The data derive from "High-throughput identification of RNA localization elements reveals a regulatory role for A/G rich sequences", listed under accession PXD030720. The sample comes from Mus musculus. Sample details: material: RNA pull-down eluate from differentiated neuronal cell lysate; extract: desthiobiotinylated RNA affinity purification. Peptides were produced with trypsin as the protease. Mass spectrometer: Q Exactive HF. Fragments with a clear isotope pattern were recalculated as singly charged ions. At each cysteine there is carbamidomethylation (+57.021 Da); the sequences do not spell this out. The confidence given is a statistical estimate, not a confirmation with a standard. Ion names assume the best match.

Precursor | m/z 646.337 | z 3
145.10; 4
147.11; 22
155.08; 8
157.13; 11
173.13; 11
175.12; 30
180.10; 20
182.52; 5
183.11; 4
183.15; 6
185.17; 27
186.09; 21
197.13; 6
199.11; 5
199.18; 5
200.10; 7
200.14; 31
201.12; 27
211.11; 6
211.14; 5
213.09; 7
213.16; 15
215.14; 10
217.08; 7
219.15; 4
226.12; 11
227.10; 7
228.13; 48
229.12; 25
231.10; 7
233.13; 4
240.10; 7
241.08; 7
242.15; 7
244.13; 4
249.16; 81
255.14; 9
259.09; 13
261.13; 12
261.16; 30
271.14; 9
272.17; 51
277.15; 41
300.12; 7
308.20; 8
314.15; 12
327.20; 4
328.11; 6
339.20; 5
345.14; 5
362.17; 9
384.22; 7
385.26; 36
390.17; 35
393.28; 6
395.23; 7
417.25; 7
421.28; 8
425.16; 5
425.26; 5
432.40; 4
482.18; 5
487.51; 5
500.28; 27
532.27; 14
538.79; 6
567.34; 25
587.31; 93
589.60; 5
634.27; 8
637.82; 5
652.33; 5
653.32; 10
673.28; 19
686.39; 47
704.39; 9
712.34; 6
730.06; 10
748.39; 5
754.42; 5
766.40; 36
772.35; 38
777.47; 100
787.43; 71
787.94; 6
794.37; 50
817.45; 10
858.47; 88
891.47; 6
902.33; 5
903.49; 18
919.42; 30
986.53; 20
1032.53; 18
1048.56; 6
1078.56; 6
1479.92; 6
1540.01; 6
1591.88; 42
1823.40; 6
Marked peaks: 175.12 y1+ | 272.17 y2+ | 385.26 y3+ | 500.28 y4+ | 587.31 y5+ | 686.39 y6+ | 787.43 y7+ | 858.47 y8+ | 986.53 y9+ | 1591.88 y15+ | 259.09 b2+ | 653.32 b6+ | 766.40 b7+ | 255.14 y2-NH3+ | 241.08 b2-H2O+ | 328.11 b3-H2O+ | 425.16 b4-H2O+ | 748.39 b7-H2O+ | 231.10 a2+ | 308.20 int. PPL | 314.15 int. GQQ | 395.23 int. SPPL | 421.28 int. PPLI
Ranking:
* EESPPLIGQQATVSDIPR (confidence 0.99)
Chemical formula: C83H137N23O30
Calculated mass: 1935.9902 Da
Share of listed intensity explained: 37%
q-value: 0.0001
Taxon: Mus musculus
Order not fixed by the main ion series: P4-L6, G8-Q9